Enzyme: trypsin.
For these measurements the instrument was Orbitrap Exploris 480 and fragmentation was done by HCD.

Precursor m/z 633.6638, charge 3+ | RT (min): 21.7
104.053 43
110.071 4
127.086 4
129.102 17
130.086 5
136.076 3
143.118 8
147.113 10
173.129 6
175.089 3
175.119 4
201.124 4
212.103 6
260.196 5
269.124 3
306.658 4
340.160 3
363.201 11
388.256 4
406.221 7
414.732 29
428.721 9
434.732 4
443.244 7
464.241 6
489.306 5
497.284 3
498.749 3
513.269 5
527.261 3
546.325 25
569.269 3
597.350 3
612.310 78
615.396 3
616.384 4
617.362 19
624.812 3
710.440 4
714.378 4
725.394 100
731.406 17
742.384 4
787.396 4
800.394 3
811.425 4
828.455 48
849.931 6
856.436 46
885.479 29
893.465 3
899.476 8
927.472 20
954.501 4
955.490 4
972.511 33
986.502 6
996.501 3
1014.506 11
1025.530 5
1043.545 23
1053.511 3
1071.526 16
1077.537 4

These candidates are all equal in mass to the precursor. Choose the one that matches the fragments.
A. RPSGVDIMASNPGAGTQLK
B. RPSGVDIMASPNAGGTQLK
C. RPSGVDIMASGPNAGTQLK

Choice C (RPSGVDIMASGPNAGTQLK). Totals of matched b and y ions: 20 for A, 19 for B and 24 for C.

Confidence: 99%
Ion assignments:
725.39,b7
612.31,b6
828.46,y8
856.44,b8
104.05,imm M
972.51,y10
885.48,y9
414.73,y8++
546.33,y5
1043.55,y11
927.47,b9
617.36,y6
731.41,y7
129.10,y1-H2O
1071.53,b11
363.20,b7++
1014.51,b10
147.11,y1
428.72,b8++
899.48,a9
406.22,y8-NH3++
443.24,y9++
464.24,b9++
212.10,int. PN
1025.53,y11-H2O
513.27,y11-H2O++
489.31,y4
130.09,y1-NH3
260.20,y2
742.38,y15-H2O++
811.43,y8-NH3
306.66,b6++
388.26,y3
714.38,y7-NH3
954.50,y10-H2O
955.49,y10-NH3
434.73,y9-NH3++
1053.51,b11-H2O
340.16,int. GPNA
497.28,b5
269.12,int. GPN
498.75,b10-H2O++
996.50,b10-H2O
527.26,b11-H2O++
569.27,int. PNAGTQ